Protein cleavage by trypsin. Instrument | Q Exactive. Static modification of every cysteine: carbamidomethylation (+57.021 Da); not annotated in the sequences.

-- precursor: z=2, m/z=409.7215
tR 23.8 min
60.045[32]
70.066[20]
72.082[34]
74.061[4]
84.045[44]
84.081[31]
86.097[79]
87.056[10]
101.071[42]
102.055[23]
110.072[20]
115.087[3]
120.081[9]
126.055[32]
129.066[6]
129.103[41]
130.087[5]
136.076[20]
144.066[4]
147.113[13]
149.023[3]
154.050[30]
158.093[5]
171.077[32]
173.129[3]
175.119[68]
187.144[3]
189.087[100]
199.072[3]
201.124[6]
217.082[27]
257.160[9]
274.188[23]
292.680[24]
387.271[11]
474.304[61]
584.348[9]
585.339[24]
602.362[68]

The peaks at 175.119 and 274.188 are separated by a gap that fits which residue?
Peak-to-peak difference 99.069; matches valine (V), residue mass 99.068.

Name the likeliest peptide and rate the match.
SEQSLVR [99%]

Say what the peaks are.
60.045 = a1, 72.082 = V immonium, 84.045 = E-H2O immonium, 86.097 = L/I immonium, 101.071 = Q immonium, 102.055 = E immonium, 158.093 = y1-NH3, 173.129 = internal SL-CO, 175.119 = y1, 189.087 = a2, 199.072 = b2-H2O, 201.124 = internal SL, 217.082 = b2, 257.160 = y2-NH3, 274.188 = y2, 292.680 = y5-H2O^2, 387.271 = y3, 474.304 = y4, 584.348 = y5-H2O, 585.339 = y5-NH3, 602.362 = y5

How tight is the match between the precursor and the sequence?
We calculate m/z 409.7220, so the error is -1.1 ppm.

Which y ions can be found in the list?
y1, y2, y3, y4 and y5.

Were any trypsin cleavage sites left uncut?
Count: 0.

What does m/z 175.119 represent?
The signal at m/z 175.119 corresponds to y1, namely the last residue (R), charge 1+.